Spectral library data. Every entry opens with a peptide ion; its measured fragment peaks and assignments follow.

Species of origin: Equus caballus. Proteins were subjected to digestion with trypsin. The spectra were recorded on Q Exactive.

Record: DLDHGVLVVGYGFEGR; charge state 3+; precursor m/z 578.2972
1. 130.065, 10.7
2. 136.076, 79.8 "imm Y"
3. 140.071, 15.4
4. 147.113, 11.4
5. 157.097, 15.5
6. 158.093, 11.6 "y1-NH3"
7. 159.091, 12.6
8. 167.056, 18.0
9. 170.096, 68.3
10. 173.129, 11.4
11. 175.119, 15.2 "y1"
12. 177.102, 18.3
13. 193.097, 14.0
14. 199.119, 55.7
15. 203.139, 13.3
16. 211.144, 8.9
17. 217.131, 11.0
18. 232.140, 20.5 "y2"
19. 239.095, 43.7
20. 240.095, 21.1
21. 277.119, 5.8
22. 285.010, 54.7
23. 286.010, 42.8
24. 287.007, 11.1
25. 299.062, 39.6
26. 303.021, 10.3
27. 355.070, 75.2
28. 356.070, 100.0
29. 357.066, 35.5
30. 379.164, 20.4
31. 414.214, 33.5
32. 416.037, 9.9
33. 418.995, 12.6
34. 419.995, 16.0
35. 465.197, 16.5
36. 488.234, 13.3
37. 508.253, 9.2 "y4"
38. 521.279, 18.6
39. 538.225, 26.2 "b5"
40. 565.273, 45.2 "y5"
41. 637.293, 30.5 "b6"
42. 728.336, 9.8 "y6"
43. 750.379, 37.6 "b7"
44. 785.358, 45.1 "y7"
45. 849.443, 18.5 "b8"
46. 884.426, 13.5 "y8"
Assignment confidence: 90%